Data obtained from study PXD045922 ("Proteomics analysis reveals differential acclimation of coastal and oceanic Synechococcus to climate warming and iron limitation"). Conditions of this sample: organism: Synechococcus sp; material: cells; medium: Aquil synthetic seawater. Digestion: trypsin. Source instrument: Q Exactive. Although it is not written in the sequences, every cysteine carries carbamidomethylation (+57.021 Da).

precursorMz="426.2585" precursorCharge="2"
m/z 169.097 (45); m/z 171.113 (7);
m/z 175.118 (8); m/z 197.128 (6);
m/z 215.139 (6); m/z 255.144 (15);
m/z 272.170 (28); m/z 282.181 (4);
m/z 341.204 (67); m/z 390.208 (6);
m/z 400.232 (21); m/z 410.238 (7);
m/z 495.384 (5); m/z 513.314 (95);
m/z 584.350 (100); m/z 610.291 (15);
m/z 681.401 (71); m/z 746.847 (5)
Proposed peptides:
1. VAPAIQPR (0.99)
Modified residues: none
Elemental formula: C38H66N12O10
Theoretical neutral mass: 850.5025 Da
Mass error: -0.0 ppm
Cleavages seen: 6 of 7
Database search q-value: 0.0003
Fragment ions:
m/z 175.12: y(1)
m/z 272.17: y(2)
m/z 400.23: y(3)
m/z 513.31: y(4)
m/z 584.35: y(5)
m/z 681.40: y(6)
m/z 341.20: y(6)^2
m/z 171.11: b(2)
m/z 255.14: y(2)-NH3
m/z 169.10: int AP
m/z 282.18: int PAI
m/z 410.24: int PAIQ